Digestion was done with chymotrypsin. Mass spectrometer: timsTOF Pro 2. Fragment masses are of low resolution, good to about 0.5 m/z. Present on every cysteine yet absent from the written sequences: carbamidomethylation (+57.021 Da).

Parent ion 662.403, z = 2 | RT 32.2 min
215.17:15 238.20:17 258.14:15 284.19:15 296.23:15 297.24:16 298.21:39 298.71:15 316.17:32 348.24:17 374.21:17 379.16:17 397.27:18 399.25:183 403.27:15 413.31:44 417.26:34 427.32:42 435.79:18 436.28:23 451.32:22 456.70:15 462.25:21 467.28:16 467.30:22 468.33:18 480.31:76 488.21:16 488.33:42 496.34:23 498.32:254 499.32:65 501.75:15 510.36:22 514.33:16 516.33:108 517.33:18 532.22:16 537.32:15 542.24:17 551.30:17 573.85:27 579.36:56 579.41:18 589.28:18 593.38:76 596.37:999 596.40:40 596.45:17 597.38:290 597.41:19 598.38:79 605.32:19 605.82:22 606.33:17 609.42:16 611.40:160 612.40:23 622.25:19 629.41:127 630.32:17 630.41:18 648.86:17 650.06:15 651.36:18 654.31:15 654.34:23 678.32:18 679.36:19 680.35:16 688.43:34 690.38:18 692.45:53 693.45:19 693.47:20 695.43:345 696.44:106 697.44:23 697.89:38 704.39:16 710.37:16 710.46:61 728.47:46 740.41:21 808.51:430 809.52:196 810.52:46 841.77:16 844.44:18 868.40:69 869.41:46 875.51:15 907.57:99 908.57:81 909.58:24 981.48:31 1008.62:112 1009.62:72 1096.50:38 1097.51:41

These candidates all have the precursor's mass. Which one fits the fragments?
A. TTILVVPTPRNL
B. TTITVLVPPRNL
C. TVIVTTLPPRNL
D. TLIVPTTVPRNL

TTITVLVPPRNL, choice B. b and y ions matched: 6 for A, 14 for B, 9 for C and 7 for D.

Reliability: 99%
Fragment ions:
298.21  b3-H2O
316.17  b3
399.25  b4-H2O
417.26  b4
488.33  a5
498.32  b5-H2O
516.33  b5
517.33  b5 13C
579.36  y5-NH3
596.37  y5
611.40  b6-H2O
612.40  b6-H2O 13C
629.41  b6
630.32  b6 13C
695.43  y6
696.44  y6 13C
710.46  b7-H2O
728.47  b7
808.51  y7
809.52  y7 13C
907.57  y8
1008.62  y9
1009.62  y9 13C